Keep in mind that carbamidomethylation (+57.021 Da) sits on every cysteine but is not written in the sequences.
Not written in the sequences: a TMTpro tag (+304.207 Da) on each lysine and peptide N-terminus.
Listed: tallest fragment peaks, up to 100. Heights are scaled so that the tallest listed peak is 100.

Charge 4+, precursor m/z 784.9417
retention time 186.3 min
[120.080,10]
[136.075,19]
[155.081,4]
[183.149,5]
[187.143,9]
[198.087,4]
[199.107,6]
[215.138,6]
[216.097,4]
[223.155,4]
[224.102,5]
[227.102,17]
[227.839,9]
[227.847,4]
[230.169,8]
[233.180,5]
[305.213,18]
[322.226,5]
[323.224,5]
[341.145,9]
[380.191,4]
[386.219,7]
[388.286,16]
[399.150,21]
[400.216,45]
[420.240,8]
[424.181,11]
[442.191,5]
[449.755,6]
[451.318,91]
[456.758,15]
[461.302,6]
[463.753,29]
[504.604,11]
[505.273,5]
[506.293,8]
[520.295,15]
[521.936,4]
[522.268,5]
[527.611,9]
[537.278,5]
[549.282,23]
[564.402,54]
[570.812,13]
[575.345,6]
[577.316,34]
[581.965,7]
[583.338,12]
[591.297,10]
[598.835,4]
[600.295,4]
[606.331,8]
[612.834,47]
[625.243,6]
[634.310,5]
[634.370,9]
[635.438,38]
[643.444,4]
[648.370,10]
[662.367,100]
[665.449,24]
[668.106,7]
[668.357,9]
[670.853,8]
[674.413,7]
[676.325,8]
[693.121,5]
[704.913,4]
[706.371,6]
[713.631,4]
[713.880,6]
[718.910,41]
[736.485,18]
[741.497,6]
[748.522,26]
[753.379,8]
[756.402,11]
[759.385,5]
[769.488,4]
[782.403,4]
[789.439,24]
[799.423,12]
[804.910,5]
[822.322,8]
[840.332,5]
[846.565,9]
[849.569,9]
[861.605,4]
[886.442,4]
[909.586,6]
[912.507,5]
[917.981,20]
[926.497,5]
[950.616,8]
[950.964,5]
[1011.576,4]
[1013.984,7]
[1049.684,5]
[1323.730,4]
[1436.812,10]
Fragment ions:
- y1 +K, 451.318
- y2 +L, 564.402
- y3 +A, 635.438
- y4 +L, 748.522
- y5 +L, 861.605
- b3 +QAA, 575.345
- b4 +V, 674.413
- b5 +D, 789.439
- b6 +H, 926.497
- b6++, 463.753
- b7++ +I, 520.295
- b8++ +N, 577.316
- b9++ +A, 612.834
- b10 +V, 1323.730
- b10++, 662.367
- b11 +I, 1436.812
- b11++, 718.910
- b15++, 917.981
- TL-CO internal, 187.143
- NT-H2O internal, 198.087
- PE-CO internal, 199.107
- TL internal, 215.138
- NT internal, 216.097
- PE internal, 227.102
- PEN internal, 341.145
- PEGD internal, 399.150
- PENT internal, 442.191
- PEGDPE internal, 625.243
- PENTLL internal, 668.357
- tag ion, 305.213
Peptide: QAAVDHINAVIPEGDPENTLLALK (prob. 0.99)
Mods: only the fixed ones
Molecular formula: C127[13C]14H232N32[15N]4O43
Error: -1.5 ppm
Intensity explained: 54%
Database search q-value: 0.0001
From protein: Ras GTPase-activating-like protein IQGAP2 (IQGAP2, Q13576)
Order not fixed by the main ion series: Q1-A3, P12-D15, P16-T19

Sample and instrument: Organism(s): Homo sapiens. Cell pellets lysed in guanidine HCl, reduced, alkylated, LysC/trypsin digested, TMTpro 18-plex labelled and pooled; TiO2 phosphopeptide enrichment with flow-through kept; high-pH reversed-phase fractionation; Orbitrap LC-MS/MS with HCD MS2. Sample conditions: method: TMTpro 18-plex, Orbitrap HCD MS2. Proteolysis: trypsin. Fragmentation | HCD.